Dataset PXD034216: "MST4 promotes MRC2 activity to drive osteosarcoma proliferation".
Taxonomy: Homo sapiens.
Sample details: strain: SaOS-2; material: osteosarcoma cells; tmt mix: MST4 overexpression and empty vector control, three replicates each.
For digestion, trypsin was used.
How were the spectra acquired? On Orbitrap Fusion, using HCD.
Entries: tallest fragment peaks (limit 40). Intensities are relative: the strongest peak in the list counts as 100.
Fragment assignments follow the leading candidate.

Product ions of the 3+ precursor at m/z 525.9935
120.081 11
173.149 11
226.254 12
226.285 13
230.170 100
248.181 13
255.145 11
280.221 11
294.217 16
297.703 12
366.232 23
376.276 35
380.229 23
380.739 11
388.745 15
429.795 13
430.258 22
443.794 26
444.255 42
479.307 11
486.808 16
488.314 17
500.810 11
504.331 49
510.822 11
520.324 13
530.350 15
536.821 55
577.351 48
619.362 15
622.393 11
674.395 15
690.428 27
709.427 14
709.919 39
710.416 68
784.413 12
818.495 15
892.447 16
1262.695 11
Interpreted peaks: 376.276 [y1 +K(+229.16)], 504.331 [y2 +Q], 619.362 [y3 +N(+0.98)], 294.217 [b1++ +(+229.16)-K(+229.16)], 443.794 [b4++ +VAE], 479.307 [b5++ +A], 536.821 [b6++ +N(+0.98)], 520.324 [precursor-NH3+++], 230.170 [intact tag]
Matches:
1) (+229.16)-K(+229.16)VAEAN(+0.98)QK(+229.16) [confident, 99%]
Elemental formula: C61[13C]12H125N14[15N]3O20; Mass error: -0.9 ppm; Intensity explained: 35%; Bonds covered: 5 of 7; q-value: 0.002; Source protein: U4/U6 small nuclear ribonucleoprotein Prp31 (PRPF31, Q8WWY3); Species: Homo sapiens; Observed mass: 1574.959 Da; Residues whose order the peaks leave open: V2-E4